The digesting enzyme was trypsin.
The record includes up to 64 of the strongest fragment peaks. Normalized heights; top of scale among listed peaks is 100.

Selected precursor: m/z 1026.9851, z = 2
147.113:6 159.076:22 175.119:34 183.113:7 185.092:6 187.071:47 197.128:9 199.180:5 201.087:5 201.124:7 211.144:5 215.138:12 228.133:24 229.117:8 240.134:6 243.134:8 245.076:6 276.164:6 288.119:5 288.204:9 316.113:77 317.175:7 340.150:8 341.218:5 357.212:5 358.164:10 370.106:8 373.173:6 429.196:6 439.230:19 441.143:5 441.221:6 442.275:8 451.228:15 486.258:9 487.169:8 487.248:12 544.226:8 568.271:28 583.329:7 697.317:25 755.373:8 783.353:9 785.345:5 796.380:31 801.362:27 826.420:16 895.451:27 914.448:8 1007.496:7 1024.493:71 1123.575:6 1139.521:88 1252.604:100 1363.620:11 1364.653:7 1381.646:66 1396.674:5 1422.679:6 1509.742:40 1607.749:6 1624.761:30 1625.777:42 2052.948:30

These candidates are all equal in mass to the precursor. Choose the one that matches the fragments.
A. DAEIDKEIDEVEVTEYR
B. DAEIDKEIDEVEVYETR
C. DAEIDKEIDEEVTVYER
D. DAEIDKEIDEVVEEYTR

(D)
Matched b and y ion counts: 17 for A, 18 for B, 15 for C and 20 for D.

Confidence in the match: very high
Explained peaks: 159.076 a_2 | 175.119 y_1 | 187.071 b_2 | 201.087 int. AE | 201.124 int. ID-CO | 215.138 int. EI-CO | 229.117 int. ID | 243.134 int. EI | 245.076 int. DE | 276.164 y_2 | 288.119 a_3 | 316.113 b_3 | 340.150 int. EID-H2O | 357.212 int. IDK | 358.164 int. EID | 373.173 int. DKE | 429.196 b_4 | 439.230 y_3 | 486.258 int. EIDK | 544.226 b_5 | 568.271 y_4 | 697.317 y_5 | 755.373 y_12^2 | 783.353 b_7-H2O | 796.380 y_6 | 801.362 b_7 | 895.451 y_7 | 914.448 b_8 | 1024.493 y_8 | 1139.521 y_9 | 1252.604 y_10 | 1381.646 y_11 | 1509.742 y_12 | 1607.749 y_13-NH3 | 1624.761 y_13 | 1625.777 y_13 13C | 2052.948 parent